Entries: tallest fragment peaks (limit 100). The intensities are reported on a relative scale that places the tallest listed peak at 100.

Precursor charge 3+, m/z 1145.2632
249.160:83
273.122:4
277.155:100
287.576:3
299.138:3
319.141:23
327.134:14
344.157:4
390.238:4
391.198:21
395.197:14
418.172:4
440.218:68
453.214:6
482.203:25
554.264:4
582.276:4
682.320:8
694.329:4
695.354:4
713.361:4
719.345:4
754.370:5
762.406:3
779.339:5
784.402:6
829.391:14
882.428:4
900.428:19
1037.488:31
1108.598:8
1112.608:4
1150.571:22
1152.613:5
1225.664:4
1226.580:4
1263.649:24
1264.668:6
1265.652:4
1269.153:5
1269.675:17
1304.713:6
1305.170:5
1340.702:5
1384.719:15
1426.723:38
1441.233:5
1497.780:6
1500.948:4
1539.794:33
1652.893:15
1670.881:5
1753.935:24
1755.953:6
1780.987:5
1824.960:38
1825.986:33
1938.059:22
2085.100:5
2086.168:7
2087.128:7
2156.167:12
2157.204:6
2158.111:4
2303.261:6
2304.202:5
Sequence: IYYINSAASFFAFIATLLYILHAFSIYYH with an M+1 precursor
Assignment confidence: more likely than not
Alternatives: IYYIN[Deamidated]SAASFFAFIATLLYILHAFSIYYH, less likely
The extra dalton could be deamidation or an isotope peak.
Protein match: MAL-like protein (MALL, Q13021)
Position in protein: 125-153
Precursor neutral mass: 3432.768 Da (M+1 peak)
Explained peaks, taking the likeliest candidate: a2 = 249.160; int NSA = 273.122; b2 = 277.155; int YY-CO = 299.138; y2 = 319.141; int YY = 327.134; int NSAA = 344.157; int LLY = 390.238; int YIN = 391.198; b3 = 440.218; int ASFF = 453.214; y3 = 482.203; int YYIN = 554.264; y5 = 682.320; b6 = 754.370; y6 = 829.391; y7-H2O = 882.428; y7 = 900.428; y8 = 1037.488; y9 = 1150.571; y20++ = 1225.664; y10 = 1263.649; y21++ = 1269.153; y11 = 1426.723; y12 = 1539.794; y13 = 1652.893; y14 = 1753.935; y15 = 1824.960; y16 = 1938.059; y17 = 2085.100; y18 = 2156.167; y19 = 2303.261

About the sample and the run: The sample material stems from Homo sapiens. Sample conditions: material: lung tissue; clinical group: lung adenocarcinoma tumor; method: nanoLC-MS/MS, Q Exactive Plus, data-dependent, label-free. Precursors were fragmented using HCD.